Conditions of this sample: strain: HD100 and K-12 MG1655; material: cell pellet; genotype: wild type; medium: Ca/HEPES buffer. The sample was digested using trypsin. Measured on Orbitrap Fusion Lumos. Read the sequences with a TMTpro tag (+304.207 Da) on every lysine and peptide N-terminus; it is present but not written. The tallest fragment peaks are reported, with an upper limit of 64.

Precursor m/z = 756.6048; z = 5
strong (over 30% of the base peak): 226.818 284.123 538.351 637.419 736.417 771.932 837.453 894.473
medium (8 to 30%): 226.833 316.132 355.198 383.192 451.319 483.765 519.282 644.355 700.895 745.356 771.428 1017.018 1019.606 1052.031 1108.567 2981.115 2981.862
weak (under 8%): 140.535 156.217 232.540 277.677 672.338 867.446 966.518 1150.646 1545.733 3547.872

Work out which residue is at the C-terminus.
K (lysine).

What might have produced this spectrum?
* TFAQDVALHIAAMNPM[Oxidation]AISSEQIPADVVSK	99%

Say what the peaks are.
- y1, 451.319
- y2, 538.351
- y3, 637.419
- y7, 1019.606
- b5, 867.446
- b6, 966.518
- b8, 1150.646
- b9²⁺, 644.355
- b10²⁺, 700.895
- b11²⁺, 736.417
- b12²⁺, 771.932
- b13²⁺, 837.453
- b14²⁺, 894.473
- b17²⁺, 1052.031
- b18²⁺, 1108.567
- internal-PAD, 284.123
- internal-PM[Oxidation]A, 316.132
- internal-PADV, 383.192

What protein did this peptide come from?
Elongation factor Ts (tsf, P61331), residues 183 to 212.

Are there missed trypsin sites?
No site was missed.

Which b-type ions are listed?
b5, b6, b8, b9, b10, b11, b12, b13, b14, b17 and b18.